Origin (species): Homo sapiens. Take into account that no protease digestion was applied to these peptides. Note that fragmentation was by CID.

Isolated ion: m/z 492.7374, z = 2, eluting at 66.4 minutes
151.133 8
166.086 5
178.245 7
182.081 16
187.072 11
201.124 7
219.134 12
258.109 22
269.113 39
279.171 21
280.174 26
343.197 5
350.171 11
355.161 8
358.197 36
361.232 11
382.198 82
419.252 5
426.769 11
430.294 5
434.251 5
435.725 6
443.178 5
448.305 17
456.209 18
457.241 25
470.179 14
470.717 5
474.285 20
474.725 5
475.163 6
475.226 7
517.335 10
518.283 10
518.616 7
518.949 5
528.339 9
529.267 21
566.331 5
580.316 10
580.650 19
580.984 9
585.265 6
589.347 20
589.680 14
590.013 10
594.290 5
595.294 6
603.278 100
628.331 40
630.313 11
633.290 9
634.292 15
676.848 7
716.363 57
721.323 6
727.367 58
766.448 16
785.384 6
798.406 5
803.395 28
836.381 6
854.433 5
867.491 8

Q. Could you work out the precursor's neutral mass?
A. 983.460 Da; that is (m/z − 1.00728) times 2.

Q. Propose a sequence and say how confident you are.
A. GEAPTFLSY
Chance of being right: 99%

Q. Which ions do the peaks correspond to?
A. 182.08 is y1 +Y; 269.11 is y2 +S; 382.20 is y3 +L; 529.27 is y4 +F; 630.31 is y5 +T; 727.37 is y6 +P; 798.41 is y7 +A; 187.07 is b2 +GE; 258.11 is b3 +A; 355.16 is b4 +P; 456.21 is b5 +T; 603.28 is b6 +F; 716.36 is b7 +L; 803.40 is b8 +S; 585.27 is b6-H2O; 785.38 is b8-H2O; 201.12 is internal LS

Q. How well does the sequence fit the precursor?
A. Computed m/z 492.7373, giving +0.2 ppm error.

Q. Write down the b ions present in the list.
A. b2, b3, b4, b5, b6, b7 and b8.